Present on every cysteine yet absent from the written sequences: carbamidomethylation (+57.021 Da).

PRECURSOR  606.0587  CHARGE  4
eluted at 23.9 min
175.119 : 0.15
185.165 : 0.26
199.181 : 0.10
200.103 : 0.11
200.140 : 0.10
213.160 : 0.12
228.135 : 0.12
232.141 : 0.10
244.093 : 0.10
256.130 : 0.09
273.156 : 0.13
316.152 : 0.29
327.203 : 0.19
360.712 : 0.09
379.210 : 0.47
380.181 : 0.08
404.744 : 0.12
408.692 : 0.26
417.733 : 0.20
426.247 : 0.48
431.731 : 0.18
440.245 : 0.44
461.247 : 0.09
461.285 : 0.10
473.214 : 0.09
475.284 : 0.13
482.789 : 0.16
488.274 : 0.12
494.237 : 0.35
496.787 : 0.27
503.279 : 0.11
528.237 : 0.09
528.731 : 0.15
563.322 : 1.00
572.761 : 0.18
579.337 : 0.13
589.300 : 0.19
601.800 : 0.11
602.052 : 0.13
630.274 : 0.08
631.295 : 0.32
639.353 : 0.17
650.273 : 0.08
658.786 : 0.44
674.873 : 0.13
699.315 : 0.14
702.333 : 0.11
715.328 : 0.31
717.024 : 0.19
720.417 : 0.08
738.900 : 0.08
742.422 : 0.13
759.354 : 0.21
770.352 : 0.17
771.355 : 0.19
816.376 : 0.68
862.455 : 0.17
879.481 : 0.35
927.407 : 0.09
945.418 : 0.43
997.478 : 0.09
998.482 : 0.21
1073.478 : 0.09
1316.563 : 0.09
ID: TK(+43.01)AIREHLIGDAQEGGAHDFGR (fair, 75%); (+43.01)-TKAIREHLIGDAQEGGAHDFGR (speculative, 10%)
The fragments leave the site open.
Taxon: Candidatus Nitrospira | Observed mass: 2420.206 Da
Peak identities (top candidate): 175.12 -> y1, 232.14 -> y2, 379.21 -> y3, 494.24 -> y4, 631.30 -> y5, 316.15 -> y5^2, 702.33 -> y6, 759.35 -> y7, 380.18 -> y7^2, 816.38 -> y8, 408.69 -> y8^2, 945.42 -> y9, 473.21 -> y9^2, 1073.48 -> y10, 572.76 -> y11^2, 630.27 -> y12^2, 1316.56 -> y13, 658.79 -> y13^2, 715.33 -> y14^2, 717.02 -> y20^3, 273.16 -> b2, 742.42 -> b6, 879.48 -> b7, 440.25 -> b7^2, 496.79 -> b8^2, 639.35 -> b11^2, 674.87 -> b12^2, 738.90 -> b13^2, 927.41 -> y9-H2O, 528.24 -> y10-H2O^2, 528.73 -> y10-NH3^2, 650.27 -> y13-NH3^2, 256.13 -> b2-NH3, 862.46 -> b7-NH3, 431.73 -> b7-NH3^2, 488.27 -> b8-NH3^2, 601.80 -> precursor-NH3^4, 200.10 -> internal AQ, 244.09 -> internal GDA, 602.05 -> precursor-NH3^4 M+1

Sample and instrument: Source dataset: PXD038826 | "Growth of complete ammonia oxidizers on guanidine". Species of origin: Candidatus Nitrospira inopinata. Proteomics of the comammox bacterium Nitrospira inopinata grown on guanidine or ammonium as sole substrate. The design compares protein expression between the two substrate treatments, with replicate cultures. Proteolytic enzyme: trypsin. Fragmentation was carried out by HCD, with Q Exactive HF as the instrument.